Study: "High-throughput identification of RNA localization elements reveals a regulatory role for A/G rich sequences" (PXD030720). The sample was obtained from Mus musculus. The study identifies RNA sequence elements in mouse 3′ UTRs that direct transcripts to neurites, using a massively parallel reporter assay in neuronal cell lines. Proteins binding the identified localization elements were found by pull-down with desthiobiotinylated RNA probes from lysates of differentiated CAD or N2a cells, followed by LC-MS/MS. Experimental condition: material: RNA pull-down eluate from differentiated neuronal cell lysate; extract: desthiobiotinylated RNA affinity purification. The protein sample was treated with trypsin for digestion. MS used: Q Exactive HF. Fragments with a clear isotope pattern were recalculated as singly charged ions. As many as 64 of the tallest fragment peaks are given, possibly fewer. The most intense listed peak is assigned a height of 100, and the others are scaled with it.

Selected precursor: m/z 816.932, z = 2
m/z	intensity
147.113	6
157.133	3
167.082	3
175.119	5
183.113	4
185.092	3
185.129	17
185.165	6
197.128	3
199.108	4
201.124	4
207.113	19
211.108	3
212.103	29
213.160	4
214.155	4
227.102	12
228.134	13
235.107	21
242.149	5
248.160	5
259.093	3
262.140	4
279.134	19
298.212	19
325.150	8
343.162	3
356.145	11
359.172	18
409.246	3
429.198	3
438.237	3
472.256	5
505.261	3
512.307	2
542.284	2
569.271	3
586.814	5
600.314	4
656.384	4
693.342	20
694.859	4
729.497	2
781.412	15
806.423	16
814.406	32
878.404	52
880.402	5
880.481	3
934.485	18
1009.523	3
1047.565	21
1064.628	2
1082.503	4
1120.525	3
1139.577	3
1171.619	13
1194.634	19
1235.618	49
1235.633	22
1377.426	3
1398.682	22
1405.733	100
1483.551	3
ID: LNPNFLQLSTGSVDK
Reliability: very high, 99%
PTMs: none | Elemental formula: C72H117N19O24 | Theoretical neutral mass: 1631.8519 Da | Intensity explained: 35% | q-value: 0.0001 | Observed mass: 1631.849 Da | Order not fixed by the main ion series: L1-N2, P3-N4, S9-T10, G11-V13
Peaks accounted for: 147.113 y1; 211.108 b2-NH3; 228.134 b2; 262.140 y2; 359.172 int(PNF); 472.256 int(PNFL); 505.261 y5; 569.271 b5-NH3; 600.314 int(PNFLQ); 693.342 y7; 694.859 y13-NH3(2+); 806.423 y8; 934.485 y9; 1047.565 y10; 1194.634 y11; 1405.733 y13